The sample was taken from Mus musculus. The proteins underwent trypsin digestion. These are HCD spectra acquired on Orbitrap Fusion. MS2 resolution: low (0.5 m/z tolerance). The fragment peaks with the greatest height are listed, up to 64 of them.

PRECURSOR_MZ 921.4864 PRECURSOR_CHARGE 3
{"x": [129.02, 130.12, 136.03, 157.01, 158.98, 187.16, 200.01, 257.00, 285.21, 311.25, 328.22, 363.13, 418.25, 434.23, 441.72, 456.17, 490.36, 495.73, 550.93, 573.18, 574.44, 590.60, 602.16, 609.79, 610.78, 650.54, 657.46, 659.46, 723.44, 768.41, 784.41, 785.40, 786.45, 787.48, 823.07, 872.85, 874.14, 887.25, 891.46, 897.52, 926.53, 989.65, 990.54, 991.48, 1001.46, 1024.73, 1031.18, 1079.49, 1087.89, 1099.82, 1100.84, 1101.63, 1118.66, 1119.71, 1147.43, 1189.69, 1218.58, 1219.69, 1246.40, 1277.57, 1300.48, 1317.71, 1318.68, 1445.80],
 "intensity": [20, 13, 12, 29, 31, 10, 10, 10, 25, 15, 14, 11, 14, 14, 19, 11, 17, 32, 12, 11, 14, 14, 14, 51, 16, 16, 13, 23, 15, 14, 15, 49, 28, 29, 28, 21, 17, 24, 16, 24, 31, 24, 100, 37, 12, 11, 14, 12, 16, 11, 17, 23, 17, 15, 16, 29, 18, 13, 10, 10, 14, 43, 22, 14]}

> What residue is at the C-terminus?
The residue is lysine (K).

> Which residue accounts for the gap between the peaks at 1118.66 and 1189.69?
Delta = 71.03; match: alanine (A) (residue mass 71.04).

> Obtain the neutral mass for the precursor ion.
From (m/z − 1.00728) × 3 we get 2761.437 Da.

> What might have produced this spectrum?
QRPFQQPPPAAVQQAQPM(+15.99)SQITGLK
Reliability: very high, 98%
Also possible: n/a

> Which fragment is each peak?
158.98 y3^2 +GLK; 418.25 y4 +T; 990.54 y9; 495.73 y9^2; 1118.66 y10 +Q; 1189.69 y11 +A; 989.65 y19^2; 285.21 b2 +QR; 657.46 b5 +PFQ; 785.40 b6 +Q; 441.72 b7^2 +P; 490.36 b8^2 +P; 574.44 b10^2 +PA; 1218.58 b11 +A; 609.79 b11^2; 787.48 b14^2 +VQQ; 823.07 b15^2 +A; 887.25 b16^2 +Q; 1101.63 y10-NH3; 768.41 b6-NH3; 926.53 b17-H2O^2; 650.54 b12-H2O^2 or y12-H2O^2; 723.44 y13^2 or b13^2; 1445.80 y13 or b13; 786.45 b6 isotope; 991.48 y9 isotope; 1119.71 y10 isotope; 1219.69 b11 isotope